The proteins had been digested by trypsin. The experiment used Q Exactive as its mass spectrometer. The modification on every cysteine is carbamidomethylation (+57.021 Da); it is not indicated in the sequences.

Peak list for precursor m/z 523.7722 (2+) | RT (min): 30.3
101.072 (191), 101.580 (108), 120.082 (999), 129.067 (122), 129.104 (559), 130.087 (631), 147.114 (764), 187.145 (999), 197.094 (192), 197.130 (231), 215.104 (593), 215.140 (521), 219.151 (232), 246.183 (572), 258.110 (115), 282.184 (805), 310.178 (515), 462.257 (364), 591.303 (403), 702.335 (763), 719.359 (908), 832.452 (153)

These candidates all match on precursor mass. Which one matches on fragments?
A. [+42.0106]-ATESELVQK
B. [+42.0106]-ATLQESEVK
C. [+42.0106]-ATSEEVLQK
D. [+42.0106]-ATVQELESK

Answer: B

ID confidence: 99%
Fragment annotation: 101.072 (Q immonium); 129.104 (y1-H2O+); 130.087 (y1-NH3+); 147.114 (y1+); 187.145 (internal-TL-CO); 197.094 (b2-H2O+); 197.130 (internal-TL-H2O); 215.104 (b2+); 215.140 (internal-TL); 246.183 (y2+); 258.110 (internal-QE); 310.178 (b3-H2O+); 462.257 (y4+); 591.303 (y5+); 702.335 (y6-NH3+); 719.359 (y6+); 832.452 (y7+)